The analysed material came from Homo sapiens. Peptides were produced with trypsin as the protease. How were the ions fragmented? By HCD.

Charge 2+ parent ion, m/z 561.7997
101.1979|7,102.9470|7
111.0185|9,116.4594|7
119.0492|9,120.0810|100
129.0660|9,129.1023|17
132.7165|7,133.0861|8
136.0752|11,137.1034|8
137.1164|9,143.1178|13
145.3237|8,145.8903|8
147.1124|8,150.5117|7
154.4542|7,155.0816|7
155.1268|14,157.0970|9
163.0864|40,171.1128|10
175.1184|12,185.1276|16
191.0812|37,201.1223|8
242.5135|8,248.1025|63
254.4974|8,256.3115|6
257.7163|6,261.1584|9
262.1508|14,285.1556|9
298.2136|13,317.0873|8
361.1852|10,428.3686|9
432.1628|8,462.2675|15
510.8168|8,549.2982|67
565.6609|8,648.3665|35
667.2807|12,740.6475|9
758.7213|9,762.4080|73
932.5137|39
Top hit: [Carbamyl]-FGLNVSSISR (secure, 99%)
Modifications: carbamylation on the N-terminus
Elemental formula: C48H79N15O16
Calculated monoisotopic mass: 1121.5829 Da
Share of listed intensity explained: 63%
Backbone bonds with an ion: 8 of 9
Taxon: Homo sapiens
Observed mass: 1121.585 Da
Order not fixed by the main ion series: S7-I8
Assignments:
101.1979|7 "?",102.9470|7 "?"
111.0185|9 "?",116.4594|7 "?"
119.0492|9 "?",120.0810|100 "Imm-F"
129.0660|9 "?",129.1023|17 "?"
132.7165|7 "?",133.0861|8 "?"
136.0752|11 "?",137.1034|8 "?"
137.1164|9 "?",143.1178|13 "internal GL-CO"
145.3237|8 "?",145.8903|8 "?"
147.1124|8 "?",150.5117|7 "?"
154.4542|7 "?",155.0816|7 "?"
155.1268|14 "?",157.0970|9 "?"
163.0864|40 "a1",171.1128|10 "internal GL"
175.1184|12 "y1",185.1276|16 "?"
191.0812|37 "b1",201.1223|8 "internal SI"
242.5135|8 "?",248.1025|63 "b2"
254.4974|8 "?",256.3115|6 "?"
257.7163|6 "?",261.1584|9 "?"
262.1508|14 "y2",285.1556|9 "internal GLN"
298.2136|13 "?",317.0873|8 "?"
361.1852|10 "b3",428.3686|9 "?"
432.1628|8 "?",462.2675|15 "y4"
510.8168|8 "?",549.2982|67 "y5"
565.6609|8 "?",648.3665|35 "y6"
667.2807|12 "?",740.6475|9 "?"
758.7213|9 "?",762.4080|73 "y7"
932.5137|39 "y9"